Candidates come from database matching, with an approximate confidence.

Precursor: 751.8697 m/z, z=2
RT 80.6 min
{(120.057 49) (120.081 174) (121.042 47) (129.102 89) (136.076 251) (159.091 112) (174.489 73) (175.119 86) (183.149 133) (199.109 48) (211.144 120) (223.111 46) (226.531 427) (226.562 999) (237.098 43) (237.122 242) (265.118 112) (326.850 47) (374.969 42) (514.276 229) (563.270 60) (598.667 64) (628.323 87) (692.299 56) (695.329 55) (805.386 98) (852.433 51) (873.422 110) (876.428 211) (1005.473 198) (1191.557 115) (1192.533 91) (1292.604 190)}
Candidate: LPTWEALEEQMR
Confidence: 99%
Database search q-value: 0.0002
Protein match: Thioredoxin domain-containing protein (FOMPIDRAFT_40806, S8EDP7)
Stretches of unproven order: E9-M11
Ions assigned:
{(120.057 49) [?] (120.081 174) [?] (121.042 47) [?] (129.102 89) [?] (136.076 251) [?] (159.091 112) [imm(W)] (174.489 73) [?] (175.119 86) [y1] (183.149 133) [a2] (199.109 48) [?] (211.144 120) [b2] (223.111 46) [?] (226.531 427) [?] (226.562 999) [?] (237.098 43) [?] (237.122 242) [?] (265.118 112) [?] (326.850 47) [?] (374.969 42) [?] (514.276 229) [?] (563.270 60) [y4] (598.667 64) [?] (628.323 87) [?] (692.299 56) [y5] (695.329 55) [y11++] (805.386 98) [y6] (852.433 51) [?] (873.422 110) [?] (876.428 211) [y7] (1005.473 198) [y8] (1191.557 115) [y9] (1192.533 91) [?] (1292.604 190) [y10]}

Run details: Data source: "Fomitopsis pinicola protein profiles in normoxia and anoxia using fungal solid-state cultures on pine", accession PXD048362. The biological material was derived from Fomitopsis pinicola. Protease for the digest: trypsin. Instrument: Orbitrap Exploris 480.